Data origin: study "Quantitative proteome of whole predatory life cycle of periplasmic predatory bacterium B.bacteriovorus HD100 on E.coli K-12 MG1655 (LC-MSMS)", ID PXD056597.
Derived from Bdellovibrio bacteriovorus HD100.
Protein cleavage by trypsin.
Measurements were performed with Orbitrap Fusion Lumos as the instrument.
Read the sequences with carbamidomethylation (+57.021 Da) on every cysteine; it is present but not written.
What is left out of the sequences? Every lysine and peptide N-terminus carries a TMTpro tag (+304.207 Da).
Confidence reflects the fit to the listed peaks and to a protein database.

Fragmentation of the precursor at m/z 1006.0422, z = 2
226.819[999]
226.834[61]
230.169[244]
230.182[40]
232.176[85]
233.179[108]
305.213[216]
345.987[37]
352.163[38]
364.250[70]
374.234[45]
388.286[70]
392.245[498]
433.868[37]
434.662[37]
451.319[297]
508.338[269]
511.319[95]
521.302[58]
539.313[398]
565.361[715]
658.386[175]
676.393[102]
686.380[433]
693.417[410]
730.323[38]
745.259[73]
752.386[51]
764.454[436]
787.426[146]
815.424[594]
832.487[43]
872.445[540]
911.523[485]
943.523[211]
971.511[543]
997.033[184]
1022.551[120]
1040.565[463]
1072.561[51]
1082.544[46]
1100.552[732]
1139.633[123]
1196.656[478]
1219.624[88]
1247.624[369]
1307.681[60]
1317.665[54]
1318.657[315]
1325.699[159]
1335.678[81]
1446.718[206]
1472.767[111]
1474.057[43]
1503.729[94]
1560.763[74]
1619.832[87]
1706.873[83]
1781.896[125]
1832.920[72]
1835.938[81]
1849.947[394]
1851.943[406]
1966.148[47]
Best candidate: SFFEGVEFAQGGK - confident
Mods: only the fixed ones; Chemical formula: C81[13C]14H141N17[15N]4O26; Theoretical neutral mass: 2010.0708 Da; Error: -0.5 ppm; Matched intensity: 76%; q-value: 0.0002; Species: Bdellovibrio bacteriovorus; Precursor neutral mass: 2010.070 Da
Peaks accounted for: [(305.213, "cleaved tag"), (364.250, "a1"), (392.245, "b1"), (451.319, "y1"), (508.338, "y2"), (511.319, "a2"), (521.302, "b2-H2O"), (539.313, "b2"), (565.361, "y3"), (658.386, "a3"), (676.393, "y4-NH3"), (686.380, "b3"), (693.417, "y4"), (764.454, "y5"), (787.426, "a4"), (815.424, "b4"), (872.445, "b5"), (911.523, "y6"), (943.523, "a6"), (971.511, "b6"), (997.033, "precursor-H2O²⁺"), (1022.551, "y7-H2O"), (1040.565, "y7"), (1072.561, "a7"), (1082.544, "b7-H2O"), (1100.552, "b7"), (1139.633, "y8"), (1196.656, "y9"), (1219.624, "a8"), (1247.624, "b8"), (1307.681, "y10-H2O"), (1318.657, "b9"), (1325.699, "y10"), (1446.718, "b10"), (1472.767, "y11"), (1503.729, "b11"), (1560.763, "b12"), (1619.832, "y12")]